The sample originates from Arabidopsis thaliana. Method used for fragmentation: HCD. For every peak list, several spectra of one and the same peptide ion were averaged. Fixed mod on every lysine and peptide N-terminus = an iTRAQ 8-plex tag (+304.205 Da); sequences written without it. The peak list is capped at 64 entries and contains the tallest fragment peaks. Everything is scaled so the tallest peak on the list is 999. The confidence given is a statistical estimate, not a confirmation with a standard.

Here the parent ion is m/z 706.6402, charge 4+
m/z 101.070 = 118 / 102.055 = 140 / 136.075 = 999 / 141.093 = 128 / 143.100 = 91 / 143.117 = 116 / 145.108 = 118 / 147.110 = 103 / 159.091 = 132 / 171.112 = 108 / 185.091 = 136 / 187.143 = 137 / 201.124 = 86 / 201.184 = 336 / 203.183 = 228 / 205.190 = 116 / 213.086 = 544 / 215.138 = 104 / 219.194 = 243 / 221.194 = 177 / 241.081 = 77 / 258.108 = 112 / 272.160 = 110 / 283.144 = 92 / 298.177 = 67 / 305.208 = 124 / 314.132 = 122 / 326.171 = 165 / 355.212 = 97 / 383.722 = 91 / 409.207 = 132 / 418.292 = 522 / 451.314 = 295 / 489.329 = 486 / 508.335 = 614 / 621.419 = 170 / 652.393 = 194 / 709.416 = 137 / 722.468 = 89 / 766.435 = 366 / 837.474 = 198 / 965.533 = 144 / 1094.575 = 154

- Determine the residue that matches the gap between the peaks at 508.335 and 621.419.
  It works out to 113.084, which fits leucine or isoleucine (L/I) (residue mass 113.084).

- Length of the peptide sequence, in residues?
  21 residues.

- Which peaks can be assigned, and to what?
  451.31: y1 +K, 508.34: y2 +G, 621.42: y3 +L, 722.47: y4 +T, 418.29: b1 +L, 489.33: b2 +A, 652.39: b3 +Y, 709.42: b4 +G, 766.44: b5 +G, 837.47: b6 +A, 965.53: b7 +Q, 1094.58: b8 +E, 143.12: internal GI-28, 171.11: internal GI, 185.09: internal PD-28, 187.14: internal IT-28, 213.09: internal PD, 215.14: internal IT, 258.11: internal QE, 272.16: internal GIT, 314.13: internal TPD, 326.17: internal PDL, 101.07: Q immonium, 102.06: E immonium, 136.08: Y immonium, 305.21: whole tag

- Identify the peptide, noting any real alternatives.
  LAYGGAQEYFGITPDLTTLGK
P(correct): 99%

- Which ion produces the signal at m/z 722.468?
  What appears at m/z 722.468 is y4, namely the last 4 residues (TLGK), charge 1+.